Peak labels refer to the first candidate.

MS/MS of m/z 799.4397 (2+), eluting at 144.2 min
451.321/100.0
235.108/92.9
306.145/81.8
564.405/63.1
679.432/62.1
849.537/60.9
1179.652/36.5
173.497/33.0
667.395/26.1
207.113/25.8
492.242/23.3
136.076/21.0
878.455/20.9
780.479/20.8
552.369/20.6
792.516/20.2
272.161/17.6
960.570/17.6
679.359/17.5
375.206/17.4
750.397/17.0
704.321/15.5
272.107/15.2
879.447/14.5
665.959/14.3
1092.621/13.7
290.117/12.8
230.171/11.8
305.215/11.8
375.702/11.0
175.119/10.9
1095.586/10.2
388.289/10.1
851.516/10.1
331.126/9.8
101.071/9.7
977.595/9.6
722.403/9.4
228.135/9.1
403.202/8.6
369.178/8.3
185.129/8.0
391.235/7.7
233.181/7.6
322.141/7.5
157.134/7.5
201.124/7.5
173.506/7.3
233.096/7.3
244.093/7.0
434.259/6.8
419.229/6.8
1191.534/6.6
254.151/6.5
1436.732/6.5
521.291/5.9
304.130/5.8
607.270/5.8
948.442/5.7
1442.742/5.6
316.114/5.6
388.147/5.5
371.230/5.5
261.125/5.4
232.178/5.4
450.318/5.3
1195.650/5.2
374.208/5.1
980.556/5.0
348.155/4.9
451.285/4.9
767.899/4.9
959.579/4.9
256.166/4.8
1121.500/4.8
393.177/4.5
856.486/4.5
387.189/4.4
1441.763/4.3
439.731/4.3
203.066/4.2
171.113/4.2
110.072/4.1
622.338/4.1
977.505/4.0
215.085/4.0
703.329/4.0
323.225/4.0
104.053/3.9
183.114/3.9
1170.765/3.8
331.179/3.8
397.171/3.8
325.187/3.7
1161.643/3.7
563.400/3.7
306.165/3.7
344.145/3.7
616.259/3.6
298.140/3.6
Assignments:
- 451.321: y1
- 564.405: y2
- 679.432: y3
- 792.516: y4
- 849.537: y5
- 977.595: y6
- 1092.621: y7
- 1179.652: y8
- 235.108: b2
- 306.145: b3
- 419.229: b4
- 959.579: y6-H2O
- 960.570: y6-NH3
- 1161.643: y8-H2O
- 207.113: a2
- 391.235: a4
- 157.134: int AL-CO
- 171.113: int GL
- 183.114: int LS-H2O
- 185.129: int AL
- 201.124: int LS
- 203.066: int SD
- 244.093: int DQ
- 254.151: int ALS-H2O
- 256.166: int AAL
- 272.161: int ALS
- 331.126: int SDQ
- 387.189: int ALSD
- 388.147: int SDQG
- 101.071: imm. Q
- 136.076: imm. Y
- 305.215: tag ion
Peptide call: YAALSDQGLDIK(tmtpro)
Reliability: near certain
Other possibilities: none in contention
Precursor error: -2.2 ppm | Intensity explained: 56% | Backbone bonds with an ion: 10 of 11 | Observed mass: 1596.865 Da

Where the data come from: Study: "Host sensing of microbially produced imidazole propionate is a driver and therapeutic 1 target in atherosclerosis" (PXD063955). The sample was sourced from Mus musculus. Digestion was done with trypsin. For these measurements the instrument was Orbitrap Fusion and fragmentation was done by HCD.